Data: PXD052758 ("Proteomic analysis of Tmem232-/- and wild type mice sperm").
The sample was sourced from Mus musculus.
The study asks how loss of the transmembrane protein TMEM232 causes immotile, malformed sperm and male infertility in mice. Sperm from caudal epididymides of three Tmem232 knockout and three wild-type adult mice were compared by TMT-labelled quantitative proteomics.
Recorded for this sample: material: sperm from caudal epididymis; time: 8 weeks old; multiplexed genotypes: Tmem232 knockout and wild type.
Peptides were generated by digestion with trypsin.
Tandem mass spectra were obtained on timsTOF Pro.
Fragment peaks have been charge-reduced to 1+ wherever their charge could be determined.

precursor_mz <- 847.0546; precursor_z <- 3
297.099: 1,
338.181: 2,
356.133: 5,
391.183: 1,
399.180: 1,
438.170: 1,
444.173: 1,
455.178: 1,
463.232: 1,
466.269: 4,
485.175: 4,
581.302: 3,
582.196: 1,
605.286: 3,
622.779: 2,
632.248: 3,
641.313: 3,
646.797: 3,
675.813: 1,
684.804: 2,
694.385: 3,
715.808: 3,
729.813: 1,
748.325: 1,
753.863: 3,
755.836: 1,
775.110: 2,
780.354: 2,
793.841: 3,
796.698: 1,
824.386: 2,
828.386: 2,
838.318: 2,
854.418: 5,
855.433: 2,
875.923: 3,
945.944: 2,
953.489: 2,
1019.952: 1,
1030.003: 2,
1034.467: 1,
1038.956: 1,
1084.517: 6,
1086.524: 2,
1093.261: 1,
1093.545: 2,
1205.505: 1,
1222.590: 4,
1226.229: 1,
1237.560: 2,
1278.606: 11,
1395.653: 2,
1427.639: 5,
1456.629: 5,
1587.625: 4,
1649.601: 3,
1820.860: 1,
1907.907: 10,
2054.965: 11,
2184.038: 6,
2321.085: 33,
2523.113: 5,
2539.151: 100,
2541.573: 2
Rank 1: SMHEFSAKDIDGHMVC[Carbamidomethyl]LDKYR (0.99)
PTMs: carbamidomethylation on C16
Elemental formula: C108H167N31O34S3
Matched intensity: 71%
Backbone bonds with an ion: 14 of 20
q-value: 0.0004
Measured neutral mass: 2538.142 Da
Assignments:
338.181  y2
356.133  b3
466.269  y3
485.175  b4
581.302  y4
622.779  b11-NH3++
632.248  b5
694.385  y5
753.863  y12++
793.841  b14++
854.418  y6
945.944  y16-NH3++
953.489  y7
1084.517  y8
1278.606  y10
1820.860  y15
1907.907  y16
2054.965  y17
2184.038  y18
2321.085  y19
2539.151  precursor